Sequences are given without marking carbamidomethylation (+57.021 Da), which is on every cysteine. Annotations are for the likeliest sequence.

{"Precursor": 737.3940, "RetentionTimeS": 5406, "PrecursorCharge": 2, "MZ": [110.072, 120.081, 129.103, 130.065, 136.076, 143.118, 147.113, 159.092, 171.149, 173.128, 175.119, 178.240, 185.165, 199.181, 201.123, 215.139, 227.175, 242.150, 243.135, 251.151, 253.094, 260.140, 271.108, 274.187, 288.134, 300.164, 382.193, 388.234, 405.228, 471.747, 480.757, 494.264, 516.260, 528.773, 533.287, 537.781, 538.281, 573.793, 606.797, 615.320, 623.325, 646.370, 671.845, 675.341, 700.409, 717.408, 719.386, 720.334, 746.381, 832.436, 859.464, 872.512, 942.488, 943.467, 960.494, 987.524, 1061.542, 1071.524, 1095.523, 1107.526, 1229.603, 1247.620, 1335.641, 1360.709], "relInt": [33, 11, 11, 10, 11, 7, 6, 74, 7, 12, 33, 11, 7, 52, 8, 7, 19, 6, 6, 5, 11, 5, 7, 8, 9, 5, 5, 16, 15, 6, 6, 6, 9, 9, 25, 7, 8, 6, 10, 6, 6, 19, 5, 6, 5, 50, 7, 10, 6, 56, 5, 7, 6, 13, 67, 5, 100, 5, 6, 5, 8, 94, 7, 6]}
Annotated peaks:
1061.542 y(9)
1247.620 y(10)
159.092 imm. W
960.494 y(8)
832.436 y(7)
199.181 a(2)
717.408 y(6)
175.119 y(1)
533.287 y(4)
646.370 y(5)
227.175 b(2)
405.228 y(3)
943.467 y(8)-NH3
516.260 y(4)-NH3
288.134 int WT
274.187 y(2)
1229.603 y(10)-H2O
942.488 y(8)-H2O
1360.709 y(11)
242.150 int LQ
471.747 y(8)-H2O++
260.140 int WT-CO
671.845 y(11)-H2O++
Peptide: IIWTQDALQMVR
Certainty: 0.90
Next best: none
Backbone bonds with an ion: 11 of 11; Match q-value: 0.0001; Neutral mass: 1472.773 Da

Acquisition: Material from Moorella thermoacetica ATCC 39073 was analysed. Recorded for this sample: strain: ATCC 39073. Protease for the digest: trypsin. Instrument: Orbitrap Fusion Lumos (fragmentation by HCD).